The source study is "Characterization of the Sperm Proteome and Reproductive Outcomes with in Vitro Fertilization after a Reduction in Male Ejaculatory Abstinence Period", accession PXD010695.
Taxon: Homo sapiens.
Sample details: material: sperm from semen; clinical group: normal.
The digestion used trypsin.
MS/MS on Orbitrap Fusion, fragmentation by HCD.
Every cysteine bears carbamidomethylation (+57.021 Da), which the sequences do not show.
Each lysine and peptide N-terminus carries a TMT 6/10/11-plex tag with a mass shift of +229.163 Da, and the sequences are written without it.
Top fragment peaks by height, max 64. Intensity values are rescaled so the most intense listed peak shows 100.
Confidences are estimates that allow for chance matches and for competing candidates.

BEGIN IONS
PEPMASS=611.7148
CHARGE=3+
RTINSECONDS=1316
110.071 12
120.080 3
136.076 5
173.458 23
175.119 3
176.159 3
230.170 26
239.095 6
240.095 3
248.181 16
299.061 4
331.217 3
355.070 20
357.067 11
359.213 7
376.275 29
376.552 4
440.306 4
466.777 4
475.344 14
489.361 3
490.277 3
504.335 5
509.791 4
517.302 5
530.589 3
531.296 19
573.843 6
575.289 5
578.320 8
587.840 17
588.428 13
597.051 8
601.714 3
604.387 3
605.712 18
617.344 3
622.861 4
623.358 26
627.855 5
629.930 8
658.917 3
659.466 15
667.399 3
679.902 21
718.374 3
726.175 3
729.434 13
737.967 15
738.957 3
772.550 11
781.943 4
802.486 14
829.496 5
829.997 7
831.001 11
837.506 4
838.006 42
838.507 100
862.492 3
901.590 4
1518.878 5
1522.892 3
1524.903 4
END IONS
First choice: ESEKELALVK 99%
Modifications: only the fixed ones; Elemental formula: C74[13C]12H148N15[15N]3O24; Monoisotopic mass: 1832.1228 Da; Precursor mass error: -0.1 ppm; Matched intensity: 40%; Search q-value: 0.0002; From protein: Cation-dependent mannose-6-phosphate receptor (M6PR, P20645); Position in protein: 41-50
Fragment annotation: tag ion 230.170 | a1 331.217 | b1 359.213 | y1 376.275 | b4^2+ 466.777 | y2 475.344 | b5^2+ 531.296 | b3 575.289 | b6^2+ 587.840 | y3 588.428 | p-18^3+ 605.712 | b7^2+ 623.358 | y7^2+ 629.930 | y4 659.466 | b8^2+ 679.902 | b9^2+ 729.434 | y9^2+ 737.967 | y5 772.550 | y6 901.590